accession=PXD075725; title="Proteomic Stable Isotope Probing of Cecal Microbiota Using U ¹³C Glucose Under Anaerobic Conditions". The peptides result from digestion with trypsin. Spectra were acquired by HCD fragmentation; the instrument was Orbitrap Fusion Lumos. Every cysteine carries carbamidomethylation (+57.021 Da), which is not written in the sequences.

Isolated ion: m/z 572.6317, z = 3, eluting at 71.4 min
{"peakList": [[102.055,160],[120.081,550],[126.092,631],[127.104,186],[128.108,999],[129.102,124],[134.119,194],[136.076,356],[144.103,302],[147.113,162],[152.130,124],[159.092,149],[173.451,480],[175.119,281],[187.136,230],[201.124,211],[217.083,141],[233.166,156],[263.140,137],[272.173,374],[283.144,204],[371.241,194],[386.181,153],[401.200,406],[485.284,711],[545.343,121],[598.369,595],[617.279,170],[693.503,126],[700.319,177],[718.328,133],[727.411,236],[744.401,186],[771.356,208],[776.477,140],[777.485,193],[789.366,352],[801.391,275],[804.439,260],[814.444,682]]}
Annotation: y1 at 175.119 | y2 at 272.173 | y3 at 371.241 | y4 at 485.284 | y5 at 598.369 | y6 at 727.411 | y7 at 814.444 | b5 at 617.279 | b6 at 718.328 | b7 at 789.366 | b6-H2O at 700.319 | b7-H2O at 771.356 | imm E at 102.055
Call: M[+15.9949]PCLVTALSELNVPR
Certainty: confident, 98%
Mods: oxidation on M1
Calculated monoisotopic mass: 1714.8746 Da
Mass error: -0.8 ppm
Share of listed intensity explained: 37%
Bonds covered: 10 of 14
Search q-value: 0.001
Residues the ladder does not order: M1-V5